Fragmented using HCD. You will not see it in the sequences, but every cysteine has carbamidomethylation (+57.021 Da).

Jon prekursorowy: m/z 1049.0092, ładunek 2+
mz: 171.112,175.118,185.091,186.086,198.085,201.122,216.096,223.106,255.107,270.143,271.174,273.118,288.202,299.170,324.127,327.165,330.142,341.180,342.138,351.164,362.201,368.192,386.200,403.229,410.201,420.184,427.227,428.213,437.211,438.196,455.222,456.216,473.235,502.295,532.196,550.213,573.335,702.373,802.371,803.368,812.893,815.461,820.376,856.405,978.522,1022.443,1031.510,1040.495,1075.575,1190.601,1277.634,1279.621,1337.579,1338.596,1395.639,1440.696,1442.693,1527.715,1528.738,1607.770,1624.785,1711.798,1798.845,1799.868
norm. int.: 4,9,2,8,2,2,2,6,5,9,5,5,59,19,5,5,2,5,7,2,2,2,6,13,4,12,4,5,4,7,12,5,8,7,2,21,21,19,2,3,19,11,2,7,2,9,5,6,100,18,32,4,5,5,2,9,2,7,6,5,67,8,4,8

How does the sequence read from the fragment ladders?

At charge 2+, a precursor m/z of 1049.0092 gives a neutral mass of 2096.004 Da.

y series, read from the C-terminus, starting from water plus a proton (19.018):
y1 175.118: +156.100 = R
y2 288.202: +113.084 = L/I
y3 403.229: +115.027 = D
y4 502.295: +99.066 = V
y5 573.335: +71.040 = A
y6 702.373: +129.038 = E
y7 815.461: +113.088 = L/I
y8 978.522: +163.061 = Y
y9 1075.575: +97.053 = P
y10 1190.601: +115.026 = D
y11 1277.634: +87.033 = S
y12 1440.696: +163.062 = Y
y13 1527.715: +87.019 = S
y14 1624.785: +97.070 = P
y15 1711.798: +87.013 = S
y16 1798.845: +87.047 = S
Intact peptide (MH+) less the final y ion: 298.17 = residues not identified by this step

With a proton (1.007) as the starting point, the b ladder from the N-terminus reads:
b2 171.112: +170.105 = a gap that fits A + V, or G + L/I (order open)
b3 299.170: +128.058 = Q
b4 386.200: +87.030 = S
b5 473.235: +87.035 = S
b? 820.376: +347.141 = residues not identified by this step
b? 1022.443: +202.067 = a gap that fits A + M, or D + S (order open)
b? 1395.639: +373.196 = residues not identified by this step

Partial sequence: [gap 170.105]QSSPSYSDPYLEAVDLR. Read L as L or I.

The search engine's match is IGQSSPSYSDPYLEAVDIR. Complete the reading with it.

170.105 = IG (calculated 170.106)
Whole peptide: calculated 2096.006 Da, measured 2096.004.

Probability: 99%
Annotated peaks: {"175.118": "y1+", "288.202": "y2+", "403.229": "y3+", "502.295": "y4+", "573.335": "y5+", "702.373": "y6+", "815.461": "y7+", "978.522": "y8+", "1075.575": "y9+", "1190.601": "y10+", "1277.634": "y11+", "1440.696": "y12+", "1527.715": "y13+", "1624.785": "y14+", "812.893": "y14++", "1711.798": "y15+", "856.405": "y15++", "1798.845": "y16+", "171.112": "b2+", "299.170": "b3+", "386.200": "b4+", "473.235": "b5+", "820.376": "b8+", "1022.443": "b10+", "1395.639": "b13+", "368.192": "b4-H2O+", "455.222": "b5-H2O+", "802.371": "b8-H2O+", "271.174": "a3+", "1040.495": "parent-NH3++", "185.091": "int SP", "186.086": "int GQ", "198.085": "int QS-H2O", "216.096": "int QS", "255.107": "int GQS-H2O", "273.118": "int GQS", "550.213": "int PSYSD"}